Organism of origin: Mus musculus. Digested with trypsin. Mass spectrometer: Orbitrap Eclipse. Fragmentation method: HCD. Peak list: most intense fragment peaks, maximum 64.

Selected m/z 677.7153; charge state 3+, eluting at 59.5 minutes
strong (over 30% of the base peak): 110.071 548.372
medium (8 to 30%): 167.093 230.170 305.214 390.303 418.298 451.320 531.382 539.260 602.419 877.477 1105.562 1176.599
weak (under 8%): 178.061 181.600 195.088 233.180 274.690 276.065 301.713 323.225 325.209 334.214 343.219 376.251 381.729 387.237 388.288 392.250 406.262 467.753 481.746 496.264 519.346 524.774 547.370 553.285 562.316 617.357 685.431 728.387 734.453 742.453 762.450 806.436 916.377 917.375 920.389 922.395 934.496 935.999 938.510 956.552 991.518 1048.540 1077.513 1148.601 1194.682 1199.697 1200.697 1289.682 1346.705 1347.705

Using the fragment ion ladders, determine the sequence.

At charge 3+, a precursor m/z of 677.7153 gives a neutral mass of 2030.124 Da.

y ladder as read from the C-terminus, with water plus a proton (19.018) as the base:
y1 451.320: +432.302 = K(+304.21)
y2 548.372: +97.052 = P
y3 685.431: +137.059 = H
y4 742.453: +57.022 = G
Gap between the last y ion and the whole peptide (MH+): 1288.68 = an unread stretch

b ladder as read from the N-terminus, with a proton (1.007) as the base:
b1 418.298: +417.291 = L/I with the terminal +304.21
b2 531.382: +113.084 = L/I
b3 602.419: +71.037 = A
b4 762.450: +160.031 = C(+57.02)
b5 877.477: +115.027 = D
b6 934.496: +57.019 = G
b7 991.518: +57.022 = G
b8 1048.540: +57.022 = G
b9 1105.562: +57.022 = G
b10 1176.599: +71.037 = A
b11 1289.682: +113.083 = L/I
b12 1346.705: +57.023 = G
Subtract the last b ion from the whole peptide (MH+, less water): 666.42 = an unread stretch

The peptide assignment is (tmtpro)-IIAC(cam)DGGGGALGHPK(tmtpro), for which the calculated mass is 2030.123 Da. The ladders do not distinguish L from I.

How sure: confident, 99%
Peak labels: y2+ 548.372, imm H 110.071, y1+ 451.320, b1+ 418.298, b3+ 602.419, b2+ 531.382, cleaved tag 305.214, internal GH-CO 167.093, b5+ 877.477, b10+ 1176.599, a1+ 390.303, b9+ 1105.562, internal GH 195.088, b4+ 762.450, y4+ 742.453, b12+ isotope 1347.705, b6+ 934.496, b11+ 1289.682, b12+ 1346.705, y3++ 343.219, y3+ 685.431, a10+ 1148.601, y2++ 274.690, internal C(cam)D 276.065, b7+ 991.518, b8+ 1048.540, a4+ 734.453